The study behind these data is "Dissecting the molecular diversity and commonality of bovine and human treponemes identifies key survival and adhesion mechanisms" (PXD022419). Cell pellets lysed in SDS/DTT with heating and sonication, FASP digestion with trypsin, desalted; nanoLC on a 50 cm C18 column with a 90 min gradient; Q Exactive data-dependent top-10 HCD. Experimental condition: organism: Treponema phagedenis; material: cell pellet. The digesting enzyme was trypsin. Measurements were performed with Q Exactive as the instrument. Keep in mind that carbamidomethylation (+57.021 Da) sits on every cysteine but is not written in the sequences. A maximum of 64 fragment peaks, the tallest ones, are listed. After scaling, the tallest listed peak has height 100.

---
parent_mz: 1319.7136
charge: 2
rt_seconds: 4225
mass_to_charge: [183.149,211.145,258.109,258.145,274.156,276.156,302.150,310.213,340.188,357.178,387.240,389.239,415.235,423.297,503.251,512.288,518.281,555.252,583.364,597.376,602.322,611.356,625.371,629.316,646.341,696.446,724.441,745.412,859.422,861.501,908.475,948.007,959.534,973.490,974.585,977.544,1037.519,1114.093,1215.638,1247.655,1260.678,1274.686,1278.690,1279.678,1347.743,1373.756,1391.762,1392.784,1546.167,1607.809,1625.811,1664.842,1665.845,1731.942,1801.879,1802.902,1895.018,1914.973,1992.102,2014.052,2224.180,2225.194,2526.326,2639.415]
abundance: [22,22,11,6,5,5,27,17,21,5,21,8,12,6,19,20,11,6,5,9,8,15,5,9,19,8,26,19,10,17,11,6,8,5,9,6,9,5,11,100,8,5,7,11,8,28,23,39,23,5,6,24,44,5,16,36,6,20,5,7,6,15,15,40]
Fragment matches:
183.15: a2+
211.15: b2+
258.11: int QE
258.15: y2-H2O+
276.16: y2+
302.15: int PGF
310.21: int PIV
340.19: int PIE
357.18: int VQE
387.24: a4+
389.24: y3+
415.24: b4+
423.30: int PIVL
503.25: int PIEY
512.29: b5+
518.28: y4+
597.38: a6+
602.32: int PIEYV
611.36: int PGFPIV
625.37: b6+
629.32: y5-NH3+
646.34: y5+
696.45: a7+
724.44: b7+
745.41: y6+
908.48: y7+
974.59: b9+
1037.52: y8+
1247.66: y10+
1274.69: b13-H2O+
1373.76: b14-H2O+
1391.76: b14+
1607.81: y14+
1664.84: y15+
1665.85: y15+ isotope
1914.97: y17+
2014.05: y18+
2224.18: y20+
2225.19: y20+ isotope
Top hit: IPGFPIVLHGSSSVPIEYVQEIEK [99%]
Mods: none; Cleavages seen: 15 of 23; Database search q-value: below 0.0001; Order taken from the database: I1-P2, G3-F4, L8-H9, S11-V14, P15-I16, E23-K24